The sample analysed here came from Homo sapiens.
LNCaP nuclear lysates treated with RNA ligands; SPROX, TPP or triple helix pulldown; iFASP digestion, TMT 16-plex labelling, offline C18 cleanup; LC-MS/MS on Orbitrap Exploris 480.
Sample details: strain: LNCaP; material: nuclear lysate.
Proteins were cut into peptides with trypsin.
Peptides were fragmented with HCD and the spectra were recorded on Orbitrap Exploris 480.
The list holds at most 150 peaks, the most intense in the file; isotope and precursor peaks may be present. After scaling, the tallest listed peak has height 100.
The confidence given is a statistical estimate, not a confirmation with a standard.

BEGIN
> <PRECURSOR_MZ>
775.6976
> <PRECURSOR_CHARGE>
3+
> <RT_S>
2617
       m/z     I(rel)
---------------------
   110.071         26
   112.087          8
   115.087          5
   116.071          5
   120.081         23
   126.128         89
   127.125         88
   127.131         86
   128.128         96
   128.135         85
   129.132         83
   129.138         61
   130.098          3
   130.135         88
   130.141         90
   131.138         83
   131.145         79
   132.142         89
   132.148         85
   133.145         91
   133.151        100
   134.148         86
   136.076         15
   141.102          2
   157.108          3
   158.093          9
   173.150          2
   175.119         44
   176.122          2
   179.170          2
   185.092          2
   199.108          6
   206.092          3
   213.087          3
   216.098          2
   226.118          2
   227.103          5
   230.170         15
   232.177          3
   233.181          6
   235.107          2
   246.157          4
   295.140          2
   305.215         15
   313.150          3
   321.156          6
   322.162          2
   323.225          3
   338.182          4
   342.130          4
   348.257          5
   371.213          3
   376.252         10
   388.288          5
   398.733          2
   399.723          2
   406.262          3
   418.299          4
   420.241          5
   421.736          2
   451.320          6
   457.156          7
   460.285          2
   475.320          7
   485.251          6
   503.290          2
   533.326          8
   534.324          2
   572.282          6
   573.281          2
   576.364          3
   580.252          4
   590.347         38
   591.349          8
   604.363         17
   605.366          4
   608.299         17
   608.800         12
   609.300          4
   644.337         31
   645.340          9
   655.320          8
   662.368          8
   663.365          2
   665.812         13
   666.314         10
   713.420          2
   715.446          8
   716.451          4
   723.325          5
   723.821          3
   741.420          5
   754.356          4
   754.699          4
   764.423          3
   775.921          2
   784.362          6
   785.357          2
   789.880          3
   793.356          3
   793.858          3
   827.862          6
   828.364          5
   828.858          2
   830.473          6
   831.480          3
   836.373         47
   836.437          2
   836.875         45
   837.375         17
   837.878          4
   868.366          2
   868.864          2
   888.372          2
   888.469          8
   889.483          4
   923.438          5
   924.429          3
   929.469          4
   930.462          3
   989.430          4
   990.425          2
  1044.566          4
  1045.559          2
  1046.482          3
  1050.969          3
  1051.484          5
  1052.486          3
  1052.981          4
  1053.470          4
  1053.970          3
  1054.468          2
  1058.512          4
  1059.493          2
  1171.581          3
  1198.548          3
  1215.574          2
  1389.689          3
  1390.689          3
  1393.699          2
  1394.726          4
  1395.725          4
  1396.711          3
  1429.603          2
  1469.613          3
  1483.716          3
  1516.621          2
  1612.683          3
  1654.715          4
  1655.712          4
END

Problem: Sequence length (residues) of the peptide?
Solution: It contains 16 residues.

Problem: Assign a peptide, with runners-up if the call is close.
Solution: {"[TMTpro]-AVDPEDDFQREM[Oxidation]SFYR": "99%"}

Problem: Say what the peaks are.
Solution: 112.087 R-NH3 immonium, 120.081 F immonium, 126.128 tag reporter, 127.125 tag reporter, 127.131 tag reporter, 128.128 tag reporter, 128.135 tag reporter, 129.132 tag reporter, 129.138 tag reporter, 130.135 tag reporter, 130.141 tag reporter, 131.138 tag reporter, 131.145 tag reporter, 132.142 tag reporter, 132.148 tag reporter, 133.145 tag reporter, 133.151 tag reporter, 134.148 tag reporter, 136.076 Y immonium, 157.108 y1-H2O, 158.093 y1-NH3, 175.119 y1, 176.122 y1 isotope, 305.215 cleaved tag, 321.156 y2-NH3, 322.162 y2-NH3 isotope, 338.182 y2, 342.130 int. DPE, 348.257 a1, 376.252 b1, 457.156 int. DPED, 475.320 b2, 485.251 y3, 572.282 y4, 573.281 y4 isotope, 590.347 b3, 591.349 b3 isotope, 655.320 y5-CH4SO, 784.362 y6-CH4SO, 836.373 y13-CH4SO++, 836.875 y13-CH4SO++ isotope, 837.375 y13-CH4SO++ 2nd isotope, 837.878 y13-CH4SO++ 3rd isotope, 868.366 y13++, 868.864 y13++ isotope

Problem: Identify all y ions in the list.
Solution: y1, y2, y3, y4 and y13.

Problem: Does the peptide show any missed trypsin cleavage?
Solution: Yes; the enzyme missed 1, after R10.